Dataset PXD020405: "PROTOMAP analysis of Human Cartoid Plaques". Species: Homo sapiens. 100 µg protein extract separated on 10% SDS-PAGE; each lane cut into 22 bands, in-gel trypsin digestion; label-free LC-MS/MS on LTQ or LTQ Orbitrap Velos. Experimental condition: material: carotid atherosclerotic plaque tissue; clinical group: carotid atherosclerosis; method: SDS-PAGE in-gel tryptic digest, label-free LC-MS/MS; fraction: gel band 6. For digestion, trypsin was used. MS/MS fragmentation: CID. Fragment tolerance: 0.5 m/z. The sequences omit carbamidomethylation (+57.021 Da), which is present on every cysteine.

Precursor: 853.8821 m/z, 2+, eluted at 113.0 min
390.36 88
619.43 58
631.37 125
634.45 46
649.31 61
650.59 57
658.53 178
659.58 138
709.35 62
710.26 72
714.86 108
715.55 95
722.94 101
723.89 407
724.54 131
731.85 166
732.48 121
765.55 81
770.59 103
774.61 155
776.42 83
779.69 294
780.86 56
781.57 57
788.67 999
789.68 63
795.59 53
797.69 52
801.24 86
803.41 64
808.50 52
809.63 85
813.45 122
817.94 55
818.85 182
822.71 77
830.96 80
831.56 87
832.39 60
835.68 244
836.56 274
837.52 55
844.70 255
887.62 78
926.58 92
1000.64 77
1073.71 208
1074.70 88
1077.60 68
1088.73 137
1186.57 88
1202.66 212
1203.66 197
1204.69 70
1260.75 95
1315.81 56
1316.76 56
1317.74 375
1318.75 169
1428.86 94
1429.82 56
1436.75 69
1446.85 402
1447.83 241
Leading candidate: FIEGGDGHLFEDEEI
Match confidence: 99%
Alternatives: none in contention
Modifications: none
Elemental formula: C76H107N17O28
Calculated mass: 1705.7471 Da
Explained intensity: 47%
Bonds covered: 9 of 14
Protein match: Periostin (POSTN, Q15063)
Protein positions: 790-804
Species: Homo sapiens
Neutral mass: 1705.750 Da
Peptide ends: one end was not made by the enzyme
Annotated peaks: 634.45: y5, 781.57: y6, 1088.73: y9, 1260.75: y11, 1317.74: y12, 1446.85: y13, 619.43: b6, 813.45: b8, 926.58: b9, 1073.71: b10, 1202.66: b11, 788.67: b14^2+, 658.53: b7-18, 795.59: b8-18, 390.36: y3 or b3, 723.89: y13^2+ or b13^2+, 1428.86: b13-18 or y13-18, 1074.70: b10 13C, 1318.75: y12 13C, 1447.83: y13 13C